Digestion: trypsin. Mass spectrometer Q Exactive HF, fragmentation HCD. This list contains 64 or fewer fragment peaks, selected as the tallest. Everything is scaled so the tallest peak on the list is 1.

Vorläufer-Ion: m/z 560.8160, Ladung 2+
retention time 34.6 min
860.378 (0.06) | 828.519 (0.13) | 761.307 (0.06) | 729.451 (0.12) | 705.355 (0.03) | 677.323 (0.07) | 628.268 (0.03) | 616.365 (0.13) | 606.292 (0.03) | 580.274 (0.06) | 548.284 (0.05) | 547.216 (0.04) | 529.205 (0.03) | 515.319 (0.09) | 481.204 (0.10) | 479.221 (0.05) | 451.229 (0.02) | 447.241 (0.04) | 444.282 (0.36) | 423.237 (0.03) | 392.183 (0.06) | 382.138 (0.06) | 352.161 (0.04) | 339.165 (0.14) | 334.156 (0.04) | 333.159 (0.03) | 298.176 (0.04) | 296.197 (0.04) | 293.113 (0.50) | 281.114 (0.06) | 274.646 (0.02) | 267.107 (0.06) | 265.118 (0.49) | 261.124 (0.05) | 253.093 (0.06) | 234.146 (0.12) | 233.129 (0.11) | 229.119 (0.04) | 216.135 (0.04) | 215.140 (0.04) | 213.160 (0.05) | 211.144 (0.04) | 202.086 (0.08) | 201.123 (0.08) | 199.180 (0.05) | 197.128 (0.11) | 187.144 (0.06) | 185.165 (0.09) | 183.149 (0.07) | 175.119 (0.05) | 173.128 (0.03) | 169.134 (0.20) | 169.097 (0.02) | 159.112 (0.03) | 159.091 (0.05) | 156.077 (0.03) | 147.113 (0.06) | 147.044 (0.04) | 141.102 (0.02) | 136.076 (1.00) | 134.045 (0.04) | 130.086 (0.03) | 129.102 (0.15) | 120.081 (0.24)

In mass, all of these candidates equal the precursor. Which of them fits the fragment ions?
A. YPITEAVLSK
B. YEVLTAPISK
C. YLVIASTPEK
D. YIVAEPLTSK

Answer: B (YEVLTAPISK).

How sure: very strong, 99%
Explained peaks: {"129.102": "y1-H2O+", "130.086": "y1-NH3+", "136.076": "Imm-Y", "141.102": "internal AP-CO", "147.113": "y1+", "169.097": "internal AP", "173.128": "internal IS-CO", "183.149": "internal PI-CO", "185.165": "internal VL-CO", "187.144": "internal LT-CO", "197.128": "internal LT-H2O", "201.123": "internal IS", "211.144": "internal PI", "213.160": "internal VL", "215.140": "internal LT", "216.135": "y2-H2O+", "229.119": "internal EV", "234.146": "y2+", "265.118": "a2+", "293.113": "b2+", "298.176": "internal PIS", "392.183": "b3+", "444.282": "y4+", "515.319": "y5+", "616.365": "y6+", "729.451": "y7+", "828.519": "y8+"}